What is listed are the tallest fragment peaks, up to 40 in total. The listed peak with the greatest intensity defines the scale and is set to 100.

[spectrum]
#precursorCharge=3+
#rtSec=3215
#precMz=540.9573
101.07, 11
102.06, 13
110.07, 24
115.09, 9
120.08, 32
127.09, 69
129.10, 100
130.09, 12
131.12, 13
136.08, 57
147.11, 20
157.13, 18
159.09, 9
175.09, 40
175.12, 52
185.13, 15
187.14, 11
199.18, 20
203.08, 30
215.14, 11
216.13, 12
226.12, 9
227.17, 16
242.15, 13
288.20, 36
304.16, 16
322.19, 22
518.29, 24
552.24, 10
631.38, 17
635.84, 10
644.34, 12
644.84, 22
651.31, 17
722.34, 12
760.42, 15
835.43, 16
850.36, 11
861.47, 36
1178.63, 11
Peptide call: AMIQTSKTEITELR, probability 0.90
Mods: none
Bond coverage: 6 of 13
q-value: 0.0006
Protein: Keratin, type I cytoskeletal 13 (KRT13, P13646)
Observed mass: 1619.850 Da
Peptide ends: one end was not made by the enzyme
Order not shown by the fragments: A1-M2, I3-T8, T11-E12
Peak annotations: {"175.12": "y1", "175.09": "a2", "288.20": "y2", "203.08": "b2", "518.29": "y4", "644.84": "y11-NH3++", "631.38": "y5", "760.42": "y6", "102.06": "E immonium", "644.34": "y11-H2O++", "101.07": "Q immonium"}

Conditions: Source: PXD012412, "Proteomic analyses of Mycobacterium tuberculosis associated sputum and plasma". The study covers Mycobacterium tuberculosis and Homo sapiens. Protease: trypsin. Setup: Q Exactive, HCD.